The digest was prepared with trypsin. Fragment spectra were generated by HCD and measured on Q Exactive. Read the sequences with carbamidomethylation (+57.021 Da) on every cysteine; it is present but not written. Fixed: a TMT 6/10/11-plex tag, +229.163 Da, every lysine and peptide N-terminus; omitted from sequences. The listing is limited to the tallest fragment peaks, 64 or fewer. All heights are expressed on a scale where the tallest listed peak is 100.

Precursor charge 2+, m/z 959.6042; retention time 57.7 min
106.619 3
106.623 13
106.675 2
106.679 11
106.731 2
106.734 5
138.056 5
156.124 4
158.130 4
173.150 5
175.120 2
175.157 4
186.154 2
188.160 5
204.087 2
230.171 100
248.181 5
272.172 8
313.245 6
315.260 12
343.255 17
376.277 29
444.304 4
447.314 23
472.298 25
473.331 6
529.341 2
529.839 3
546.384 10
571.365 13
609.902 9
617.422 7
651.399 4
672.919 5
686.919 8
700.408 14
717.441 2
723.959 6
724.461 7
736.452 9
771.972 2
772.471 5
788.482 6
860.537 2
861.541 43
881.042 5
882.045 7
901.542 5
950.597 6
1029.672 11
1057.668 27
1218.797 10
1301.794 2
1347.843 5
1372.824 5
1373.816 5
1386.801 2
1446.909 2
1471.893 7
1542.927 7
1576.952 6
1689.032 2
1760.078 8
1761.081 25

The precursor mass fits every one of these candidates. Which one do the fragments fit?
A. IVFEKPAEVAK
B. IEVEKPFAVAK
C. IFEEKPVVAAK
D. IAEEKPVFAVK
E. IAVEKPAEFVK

Best fit: B

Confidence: 0.99
Annotated peaks: tag ion at 230.171; a_1 at 315.260; b_1 at 343.255; y_1 at 376.277; a_2 at 444.304; y_2 at 447.314; b_2 at 472.298; b_5^2+ at 529.341; b_5^2+ iso1 at 529.839; y_3 at 546.384; b_3 at 571.365; y_7^2+ at 609.902; y_4 at 617.422; b_7^2+ at 651.399; b_8^2+ at 686.919; b_4 at 700.408; y_9^2+ at 723.959; y_9^2+ iso1 at 724.461; b_9^2+ at 736.452; b_10^2+ at 771.972; y_10^2+ at 788.482; y_6 at 861.541; p-H2O^2+ at 950.597; a_5 at 1029.672; b_5 at 1057.668; y_7 at 1218.797; b_7 at 1301.794; y_8 at 1347.843; b_8 at 1372.824; b_8 iso1 at 1373.816; y_9 at 1446.909; b_9 at 1471.893; b_10 at 1542.927